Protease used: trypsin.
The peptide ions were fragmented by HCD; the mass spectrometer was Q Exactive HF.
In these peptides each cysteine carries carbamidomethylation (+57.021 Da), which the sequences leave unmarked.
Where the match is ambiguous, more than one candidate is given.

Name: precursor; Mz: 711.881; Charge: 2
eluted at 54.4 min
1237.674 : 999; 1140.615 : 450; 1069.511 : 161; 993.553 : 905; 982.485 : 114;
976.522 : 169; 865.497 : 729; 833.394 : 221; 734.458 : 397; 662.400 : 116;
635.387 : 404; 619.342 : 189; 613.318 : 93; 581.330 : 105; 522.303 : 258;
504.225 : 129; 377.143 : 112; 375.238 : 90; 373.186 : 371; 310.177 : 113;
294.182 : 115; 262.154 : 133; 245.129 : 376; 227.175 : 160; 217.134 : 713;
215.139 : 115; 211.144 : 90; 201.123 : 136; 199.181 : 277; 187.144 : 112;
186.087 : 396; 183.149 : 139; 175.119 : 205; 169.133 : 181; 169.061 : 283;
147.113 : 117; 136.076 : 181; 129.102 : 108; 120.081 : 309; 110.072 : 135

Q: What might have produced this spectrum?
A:
* GQPFQMVLFLSR [99%]

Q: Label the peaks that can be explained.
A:
120.081 → immonium F
169.061 → b2-NH3
175.119 → y1
186.087 → b2
201.123 → internal LS
217.134 → internal PF-CO
245.129 → internal PF
262.154 → y2
373.186 → internal QPF
375.238 → y3
504.225 → internal PFQM
522.303 → y4
619.342 → y10^2
635.387 → y5
734.458 → y6
865.497 → y7
976.522 → y8-NH3
993.553 → y8
1140.615 → y9
1237.674 → y10

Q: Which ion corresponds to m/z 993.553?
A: For m/z 993.553, the assignment is y8: the last 8 residues (QMVLFLSR), charge 1+.

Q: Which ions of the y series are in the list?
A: y1, y2, y3, y4, y5, y6, y7, y8, y9 and y10.